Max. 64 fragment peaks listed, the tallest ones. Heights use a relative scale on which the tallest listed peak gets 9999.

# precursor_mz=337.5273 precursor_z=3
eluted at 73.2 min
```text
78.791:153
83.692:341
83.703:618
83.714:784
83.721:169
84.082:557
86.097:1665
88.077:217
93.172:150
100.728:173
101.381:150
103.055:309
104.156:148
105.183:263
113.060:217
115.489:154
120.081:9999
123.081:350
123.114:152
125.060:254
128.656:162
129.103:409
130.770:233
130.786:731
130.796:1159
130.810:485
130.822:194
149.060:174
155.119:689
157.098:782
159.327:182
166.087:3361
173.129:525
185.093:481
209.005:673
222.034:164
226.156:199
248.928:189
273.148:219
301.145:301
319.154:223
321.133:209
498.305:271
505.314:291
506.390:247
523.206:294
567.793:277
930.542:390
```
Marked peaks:
84.082 imm. K-NH3
86.097 imm. L/I
120.081 imm. F
157.098 b3++
166.087 y1
185.093 b2
226.156 int PK
498.305 b5
Best match: SPKGKFSLF
Estimated confidence: 0.95
Modified residues: none
Theoretical neutral mass: 1009.5597 Da
Precursor mass error: +0.4 ppm
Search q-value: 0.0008
Neutral mass: 1009.560 Da

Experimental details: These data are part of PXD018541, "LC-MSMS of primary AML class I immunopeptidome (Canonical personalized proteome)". Sample organism: Homo sapiens. No enzymatic digestion preceded the measurement of these peptides. MS instrument: Q Exactive HF.